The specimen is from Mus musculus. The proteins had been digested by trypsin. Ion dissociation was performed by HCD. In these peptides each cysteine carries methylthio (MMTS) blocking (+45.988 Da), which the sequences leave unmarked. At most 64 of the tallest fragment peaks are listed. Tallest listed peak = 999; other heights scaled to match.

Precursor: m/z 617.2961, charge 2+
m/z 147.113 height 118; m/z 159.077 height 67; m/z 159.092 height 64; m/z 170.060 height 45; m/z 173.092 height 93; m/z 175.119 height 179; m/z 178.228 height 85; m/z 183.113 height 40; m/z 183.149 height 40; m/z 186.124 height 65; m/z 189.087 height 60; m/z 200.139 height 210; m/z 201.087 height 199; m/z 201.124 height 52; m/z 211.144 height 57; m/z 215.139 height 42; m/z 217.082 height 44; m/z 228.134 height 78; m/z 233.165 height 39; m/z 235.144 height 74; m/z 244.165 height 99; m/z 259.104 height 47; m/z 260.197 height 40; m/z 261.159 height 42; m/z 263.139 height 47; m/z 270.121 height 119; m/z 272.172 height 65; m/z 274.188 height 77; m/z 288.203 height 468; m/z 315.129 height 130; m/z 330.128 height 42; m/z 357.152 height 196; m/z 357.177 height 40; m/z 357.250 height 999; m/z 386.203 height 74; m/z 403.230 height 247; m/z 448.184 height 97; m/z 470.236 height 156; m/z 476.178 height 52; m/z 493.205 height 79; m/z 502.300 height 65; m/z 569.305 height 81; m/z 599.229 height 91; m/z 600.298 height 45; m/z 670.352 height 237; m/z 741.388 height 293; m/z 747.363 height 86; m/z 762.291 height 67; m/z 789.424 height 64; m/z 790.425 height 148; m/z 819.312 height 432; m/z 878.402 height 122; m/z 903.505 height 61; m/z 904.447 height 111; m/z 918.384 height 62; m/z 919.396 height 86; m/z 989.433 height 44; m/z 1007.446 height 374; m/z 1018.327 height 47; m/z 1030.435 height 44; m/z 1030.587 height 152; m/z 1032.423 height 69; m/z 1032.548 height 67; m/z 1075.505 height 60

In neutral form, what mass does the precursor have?
1232.578 Da [(m/z − 1.00728) × 2].

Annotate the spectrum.
159.077: b2, 270.121: y2, 357.152: y3, 470.236: y4, 476.178: b5-NH3, 493.205: b5, 569.305: y5, 670.352: y6, 741.388: y7, 904.447: y8

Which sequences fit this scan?
ASGNYATVISHN
Confidence in the match: 99%

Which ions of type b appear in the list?
b2 and b5.

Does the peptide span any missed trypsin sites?
None were missed.

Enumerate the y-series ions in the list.
y2, y3, y4, y5, y6, y7 and y8.